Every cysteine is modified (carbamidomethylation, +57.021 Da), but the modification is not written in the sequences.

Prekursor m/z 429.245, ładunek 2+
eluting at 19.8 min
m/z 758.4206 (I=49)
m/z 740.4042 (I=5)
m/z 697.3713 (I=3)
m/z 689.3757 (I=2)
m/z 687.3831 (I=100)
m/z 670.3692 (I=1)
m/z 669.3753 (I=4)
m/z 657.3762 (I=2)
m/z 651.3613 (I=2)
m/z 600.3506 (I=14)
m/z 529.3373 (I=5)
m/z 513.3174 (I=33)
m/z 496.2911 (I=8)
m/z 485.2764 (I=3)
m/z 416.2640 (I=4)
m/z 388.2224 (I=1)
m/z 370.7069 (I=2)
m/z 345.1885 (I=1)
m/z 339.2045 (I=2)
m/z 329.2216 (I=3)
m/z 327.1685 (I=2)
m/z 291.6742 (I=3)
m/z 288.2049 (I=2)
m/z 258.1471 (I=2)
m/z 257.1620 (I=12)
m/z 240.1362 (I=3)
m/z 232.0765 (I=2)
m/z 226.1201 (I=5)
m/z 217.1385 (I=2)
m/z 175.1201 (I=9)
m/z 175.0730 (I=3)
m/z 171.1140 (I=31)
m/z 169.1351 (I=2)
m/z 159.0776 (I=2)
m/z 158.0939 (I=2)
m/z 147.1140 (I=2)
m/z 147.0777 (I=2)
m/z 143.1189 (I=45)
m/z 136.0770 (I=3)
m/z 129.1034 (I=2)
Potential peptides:
#1 VASSPQLR (high, 99%)
Theoretical neutral mass: 856.4767 Da
Share of listed intensity explained: 90%
Cleavages seen: 7 of 7
Stretches of unproven order: none
Interpreted peaks: y1 (175.1201), y2 (288.2049), y3 (416.2640), y4 (513.3174), y4(2+) (257.1620), y5 (600.3506), y6 (687.3831), y7 (758.4206), b2 (171.1140), b3 (258.1471), y1-NH3 (158.0939), y4-NH3 (496.2911), y5-H2O(2+) (291.6742), y6-H2O (669.3753), y7-H2O (740.4042), y7-H2O(2+) (370.7069), b3-H2O (240.1362), b4-H2O (327.1685), a2 (143.1189), internal-SS-CO (147.0777), internal-AS (159.0776), internal-SS (175.0730), internal-PQ (226.1201), internal-PQL (339.2045)

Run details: Digestion of the proteins employed trypsin. Instrument used: Orbitrap Exploris 480. Fragmentation used: HCD.